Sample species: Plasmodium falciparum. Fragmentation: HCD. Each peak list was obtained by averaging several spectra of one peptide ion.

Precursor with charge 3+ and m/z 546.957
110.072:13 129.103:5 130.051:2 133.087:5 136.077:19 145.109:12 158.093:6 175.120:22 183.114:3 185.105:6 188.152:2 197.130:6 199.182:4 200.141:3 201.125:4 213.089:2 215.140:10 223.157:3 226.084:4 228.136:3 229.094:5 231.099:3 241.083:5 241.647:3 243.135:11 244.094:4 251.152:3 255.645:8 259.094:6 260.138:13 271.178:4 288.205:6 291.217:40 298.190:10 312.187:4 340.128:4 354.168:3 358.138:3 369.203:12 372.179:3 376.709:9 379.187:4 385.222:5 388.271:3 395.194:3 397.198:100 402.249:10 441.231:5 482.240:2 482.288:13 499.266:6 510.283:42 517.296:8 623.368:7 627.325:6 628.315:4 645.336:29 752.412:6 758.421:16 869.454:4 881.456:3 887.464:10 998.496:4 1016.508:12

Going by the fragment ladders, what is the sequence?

The precursor has m/z 546.957 and charge 3+, which gives a neutral mass of 1637.849 Da.

y ions: C-terminus first, starting mass water plus a proton (19.018):
y1 175.120: +156.102 = R
y2 288.205: +113.085 = L/I
y3 402.249: +114.044 = N
y5 645.336: +243.087 = perhaps D + Q, or E + N, or G + W (order unknown)
y6 758.421: +113.085 = L/I
y7 887.464: +129.043 = E
y8 1016.508: +129.044 = E
Step from the last y ion to MH+: 622.35 = an unassigned stretch

With a proton (1.007) as the starting point, the b ladder from the N-terminus reads:
b1 260.138: +259.131 = D with the terminal +144.10
b2 397.198: +137.060 = H
b3 510.283: +113.085 = L/I
b4 623.368: +113.085 = L/I
b5 752.412: +129.044 = E
b6 881.456: +129.044 = E

That gives [+144.1021]-DHLLEEL{243.087}NLR; these steps do not settle the rest. Leu and Ile weigh the same, so both are written L.

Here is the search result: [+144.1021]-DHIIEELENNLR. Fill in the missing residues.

EN weighs 243.086, for the gap of 243.087.
The peptide's calculated mass is 1637.849 Da.

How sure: very high, 99%
Peak identities:
mz,ion
110.072,H immonium
145.109,cleaved tag
158.093,y1-NH3
175.120,y1
200.141,int(NL-CO)
215.140,int(IE-CO)
223.157,int(HI-CO)
226.084,int(EN-H2O)
228.136,int(NL)
229.094,int(NN)
231.099,int(EE-CO)
241.083,int(EE-H2O)
243.135,int(IE)
244.094,int(EN)
251.152,int(HI)
255.645,b3 2+
259.094,int(EE)
260.138,b1
271.178,y2-NH3
288.205,y2
312.187,b4 2+
340.128,int(ENN-H2O)
354.168,int(IEE-H2O)
358.138,int(ENN)
369.203,a2
372.179,int(IEE)
376.709,b5 2+
379.187,b2-H2O
385.222,y3-NH3
397.198,b2
402.249,y3
441.231,b6 2+
482.288,a3
499.266,y4-NH3
510.283,b3
623.368,b4
627.325,y5-H2O
628.315,y5-NH3
645.336,y5
752.412,b5
758.421,y6
869.454,y7-H2O
881.456,b6
887.464,y7
998.496,y8-H2O
1016.508,y8